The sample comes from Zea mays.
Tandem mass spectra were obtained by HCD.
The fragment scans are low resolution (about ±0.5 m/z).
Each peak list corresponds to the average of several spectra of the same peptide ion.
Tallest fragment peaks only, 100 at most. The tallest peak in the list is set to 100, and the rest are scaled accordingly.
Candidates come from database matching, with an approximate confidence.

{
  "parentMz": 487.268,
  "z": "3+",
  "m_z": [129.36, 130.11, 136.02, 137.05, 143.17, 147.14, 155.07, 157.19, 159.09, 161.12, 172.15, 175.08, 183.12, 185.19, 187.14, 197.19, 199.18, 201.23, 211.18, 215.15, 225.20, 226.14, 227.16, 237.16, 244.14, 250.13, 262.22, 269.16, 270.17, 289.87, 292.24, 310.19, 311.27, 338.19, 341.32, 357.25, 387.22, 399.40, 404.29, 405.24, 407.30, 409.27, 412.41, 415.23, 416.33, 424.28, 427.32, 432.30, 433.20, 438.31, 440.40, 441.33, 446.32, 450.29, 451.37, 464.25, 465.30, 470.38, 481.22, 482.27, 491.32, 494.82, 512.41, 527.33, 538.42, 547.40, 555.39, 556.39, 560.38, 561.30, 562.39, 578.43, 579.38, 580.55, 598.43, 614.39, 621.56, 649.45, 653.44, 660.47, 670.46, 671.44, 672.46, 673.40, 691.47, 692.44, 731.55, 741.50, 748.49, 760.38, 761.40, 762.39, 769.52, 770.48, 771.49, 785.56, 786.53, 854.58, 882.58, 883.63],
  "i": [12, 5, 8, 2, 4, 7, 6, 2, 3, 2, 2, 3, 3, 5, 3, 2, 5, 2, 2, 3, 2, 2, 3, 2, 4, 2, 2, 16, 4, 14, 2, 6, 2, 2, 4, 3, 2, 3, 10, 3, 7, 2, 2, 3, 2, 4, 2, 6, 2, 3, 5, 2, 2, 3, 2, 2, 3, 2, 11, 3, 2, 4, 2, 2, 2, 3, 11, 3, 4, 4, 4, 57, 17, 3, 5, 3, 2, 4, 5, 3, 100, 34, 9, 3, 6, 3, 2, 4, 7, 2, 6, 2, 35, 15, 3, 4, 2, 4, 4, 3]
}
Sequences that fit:
- RAIVDDVLPGNYK - 99%
Calculated monoisotopic mass: 1458.7831 Da; Backbone bonds with an ion: 9 of 12; Residues whose order the peaks leave open: R1-I3, P9-G10
Fragment matches:
| m/z | ion |
|---|---|
| 136.02 | imm. Y |
| 147.14 | y1 |
| 289.87 | y5^2 |
| 310.19 | y2 |
| 341.32 | b3 |
| 424.28 | y3 |
| 440.40 | b4 |
| 441.33 | b4 isotope |
| 481.22 | y4 or b9-H2O^2 |
| 555.39 | b5 |
| 556.39 | b5 isotope |
| 578.43 | y5 |
| 579.38 | y5 isotope |
| 670.46 | b6 |
| 671.44 | b6 isotope |
| 691.47 | y6 |
| 692.44 | y6 isotope |
| 769.52 | b7 |
| 770.48 | b7 isotope |
| 882.58 | b8 |
| 883.63 | b8 isotope |